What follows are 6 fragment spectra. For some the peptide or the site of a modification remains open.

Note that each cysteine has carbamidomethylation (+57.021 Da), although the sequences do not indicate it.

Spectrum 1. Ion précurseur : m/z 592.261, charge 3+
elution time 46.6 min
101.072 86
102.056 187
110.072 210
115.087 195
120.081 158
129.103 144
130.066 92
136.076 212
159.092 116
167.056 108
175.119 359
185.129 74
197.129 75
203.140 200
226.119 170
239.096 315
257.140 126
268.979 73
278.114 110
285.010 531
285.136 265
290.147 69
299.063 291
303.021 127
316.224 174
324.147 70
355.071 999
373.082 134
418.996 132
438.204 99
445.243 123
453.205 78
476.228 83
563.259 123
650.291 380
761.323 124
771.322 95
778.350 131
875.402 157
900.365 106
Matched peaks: y1 = 175.119, y2 = 290.147, y3 = 476.228, y4 = 563.259, y5 = 650.291, y6 = 778.350, y7 = 875.402, y7++ = 438.204, b2 = 285.136, b6 = 771.322, b7 = 900.365, y6-NH3 = 761.323, b3-H2O = 453.205, a2 = 257.140, Q immonium = 101.072, E immonium = 102.056, H immonium = 110.072, F immonium = 120.081, W immonium = 159.092
Interpretation: HFWQGDEPQSSWDR (high, 99%)

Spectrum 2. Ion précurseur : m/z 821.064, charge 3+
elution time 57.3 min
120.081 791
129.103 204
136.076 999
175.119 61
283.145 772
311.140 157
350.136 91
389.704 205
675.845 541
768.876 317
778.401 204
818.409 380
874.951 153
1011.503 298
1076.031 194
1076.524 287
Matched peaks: y1 = 175.119, y7 = 778.401, y7++ = 389.704, y13++ = 675.845, y15++ = 768.876, y16++ = 818.409, y17++ = 874.951, y20++ = 1011.503, y21++ = 1076.031, b2 = 311.140, a2 = 283.145, int(YEG) = 350.136, F immonium = 120.081, Y immonium = 136.076, y21++ isotope = 1076.524
Interpretation: FYEGSELVADSGVTIDTTMRGGR (fairly high, 90%)

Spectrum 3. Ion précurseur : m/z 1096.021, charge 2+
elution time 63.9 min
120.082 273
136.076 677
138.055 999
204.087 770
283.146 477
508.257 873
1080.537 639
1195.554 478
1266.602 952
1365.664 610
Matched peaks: y4 = 508.257, y10 = 1080.537, y11 = 1195.554, y12 = 1266.602, y13 = 1365.664, a2 = 283.146, F immonium = 120.082, Y immonium = 136.076
Interpretation: FYEGSELVADSGVTIDTTMR (fairly high, 90%)

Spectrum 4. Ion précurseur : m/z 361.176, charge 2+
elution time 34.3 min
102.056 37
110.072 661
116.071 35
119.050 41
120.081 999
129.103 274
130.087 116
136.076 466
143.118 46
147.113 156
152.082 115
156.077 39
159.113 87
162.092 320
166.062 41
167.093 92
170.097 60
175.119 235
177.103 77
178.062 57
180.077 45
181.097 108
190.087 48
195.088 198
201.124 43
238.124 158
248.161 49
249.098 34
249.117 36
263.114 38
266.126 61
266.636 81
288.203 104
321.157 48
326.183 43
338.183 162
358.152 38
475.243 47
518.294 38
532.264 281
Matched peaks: none made
Interpretation: unassigned

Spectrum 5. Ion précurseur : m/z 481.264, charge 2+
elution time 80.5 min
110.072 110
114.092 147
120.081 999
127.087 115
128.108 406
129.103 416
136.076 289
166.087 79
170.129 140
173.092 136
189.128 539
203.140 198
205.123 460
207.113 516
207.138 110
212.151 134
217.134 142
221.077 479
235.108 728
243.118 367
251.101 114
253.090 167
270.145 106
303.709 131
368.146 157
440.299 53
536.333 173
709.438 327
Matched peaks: none made
Interpretation: unassigned

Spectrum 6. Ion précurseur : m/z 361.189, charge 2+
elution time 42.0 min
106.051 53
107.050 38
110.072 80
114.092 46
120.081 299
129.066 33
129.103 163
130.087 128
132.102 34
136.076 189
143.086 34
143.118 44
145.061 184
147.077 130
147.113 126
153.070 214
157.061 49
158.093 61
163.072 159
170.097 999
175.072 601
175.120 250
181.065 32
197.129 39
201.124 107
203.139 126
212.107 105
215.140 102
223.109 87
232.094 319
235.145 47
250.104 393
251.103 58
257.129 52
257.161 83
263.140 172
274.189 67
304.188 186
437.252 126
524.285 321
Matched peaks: none made
Interpretation: no confident match

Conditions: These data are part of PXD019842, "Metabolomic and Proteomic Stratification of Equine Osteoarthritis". The origin of the sample is Equus caballus. The sample was digested using trypsin. These spectra were measured on Q Exactive.